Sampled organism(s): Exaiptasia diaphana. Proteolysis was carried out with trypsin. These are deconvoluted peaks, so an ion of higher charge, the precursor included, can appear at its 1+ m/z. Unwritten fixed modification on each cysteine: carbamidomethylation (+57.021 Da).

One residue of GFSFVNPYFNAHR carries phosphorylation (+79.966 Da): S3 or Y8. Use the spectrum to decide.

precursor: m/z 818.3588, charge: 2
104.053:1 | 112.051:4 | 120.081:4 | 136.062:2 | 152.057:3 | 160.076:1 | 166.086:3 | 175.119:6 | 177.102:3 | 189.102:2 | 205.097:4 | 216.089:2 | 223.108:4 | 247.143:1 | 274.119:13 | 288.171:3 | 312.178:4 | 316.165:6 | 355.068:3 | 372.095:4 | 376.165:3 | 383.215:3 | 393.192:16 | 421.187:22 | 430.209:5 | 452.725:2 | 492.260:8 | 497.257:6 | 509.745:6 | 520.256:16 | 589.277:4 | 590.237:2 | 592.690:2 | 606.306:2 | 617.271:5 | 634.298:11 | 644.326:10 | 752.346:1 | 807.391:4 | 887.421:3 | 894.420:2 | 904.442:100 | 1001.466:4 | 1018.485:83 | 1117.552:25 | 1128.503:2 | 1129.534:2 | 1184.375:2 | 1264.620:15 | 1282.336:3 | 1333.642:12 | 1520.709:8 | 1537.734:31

On the basis of y7 at 904.442, y8 at 1018.485 and y9 at 1117.552, the site that fits is S3, not Y8. GFS[Phospho]FVNPYFNAHR, modified at S3.

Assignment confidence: 99%
Interpreted peaks: immonium F at 120.081; y1 at 175.119; a2 at 177.102; b2 at 205.097; internal FV at 247.143; b3-H3PO4 at 274.119; y2 at 312.178; b3 at 372.095; y3 at 383.215; b4-H3PO4 at 421.187; y7^2 at 452.725; y4 at 497.257; y8^2 at 509.745; b5-H3PO4 at 520.256; b6-H3PO4 at 634.298; y5 at 644.326; y6 at 807.391; y7-NH3 at 887.421; b8-H3PO4 at 894.420; y7 at 904.442; y8-NH3 at 1001.466; y8 at 1018.485; y9 at 1117.552; y10 at 1264.620; y11-H3PO4 at 1333.642